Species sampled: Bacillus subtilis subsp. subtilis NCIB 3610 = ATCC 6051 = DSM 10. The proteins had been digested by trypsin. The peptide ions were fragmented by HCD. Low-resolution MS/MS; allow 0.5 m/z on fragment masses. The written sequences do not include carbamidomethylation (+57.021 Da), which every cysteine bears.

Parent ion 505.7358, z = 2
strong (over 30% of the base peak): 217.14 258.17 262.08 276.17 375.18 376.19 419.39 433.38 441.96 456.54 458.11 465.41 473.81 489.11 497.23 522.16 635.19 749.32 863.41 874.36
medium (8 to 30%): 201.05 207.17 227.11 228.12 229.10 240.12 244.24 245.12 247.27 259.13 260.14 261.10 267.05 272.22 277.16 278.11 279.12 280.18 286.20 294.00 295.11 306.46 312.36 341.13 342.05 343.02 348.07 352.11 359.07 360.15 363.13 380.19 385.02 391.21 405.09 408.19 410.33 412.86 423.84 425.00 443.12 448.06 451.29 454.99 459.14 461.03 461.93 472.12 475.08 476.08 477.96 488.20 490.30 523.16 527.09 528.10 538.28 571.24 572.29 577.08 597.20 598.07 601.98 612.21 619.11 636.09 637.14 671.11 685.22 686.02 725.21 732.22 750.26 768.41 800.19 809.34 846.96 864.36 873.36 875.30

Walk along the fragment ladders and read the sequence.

For the precursor at m/z 505.7358 in charge state 2+, the neutral mass is 1009.457 Da.

Starting from water plus a proton (19.018), the y series reads from the C-terminus:
y2 276.17: +257.15 = a gap that may be A + W, or C(+57.02) + P, or E + K/Q, or R + T (this step gives no order)
y3 375.18: +99.01 = V
y4 522.16: +146.98 = perhaps F, or M(+15.99)
y5 635.19: +113.03 = L/I
y6 749.32: +114.13 = N
y7 863.41: +114.09 = N
MH+ minus the last y ion: 147.05 = perhaps F, or M(+15.99)

Stepping through the b ions from the N-terminus, beginning from a proton (1.007):
b2 262.08: +261.07 = a gap that may be C(+57.02) + T, or F + N, or M(+15.99) + N (this step gives no order)
b4 489.11: +227.03 = a gap that may be A + R, or K/Q + V, or L/I + N (this step gives no order)

That gives (147.05 Da)NNL(146.98 Da)V(257.15 Da); these steps do not settle the rest. Mass does not tell L from I, so L stands for either.

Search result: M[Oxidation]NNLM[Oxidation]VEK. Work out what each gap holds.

M[Oxidation] weighs 147.035, for the gap of 147.05.
M[Oxidation] weighs 147.035, for the gap of 146.98.
EK weighs 257.138, for the gap of 257.15.
Peptide mass: 1009.457 Da (calculated).

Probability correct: 99%
Ion assignments: y2 +EK 276.17, y3 +V 375.18, y4 +M[Oxidation] 522.16, y5 +L 635.19, y6 +N 749.32, y7 +N 863.41, b2 +M[Oxidation]N 262.08, b4 +NL 489.11, b3-NH3 359.07, b4-NH3 472.12, a3 348.07, b4 iso1 490.30, y4 iso1 523.16, y6 iso1 750.26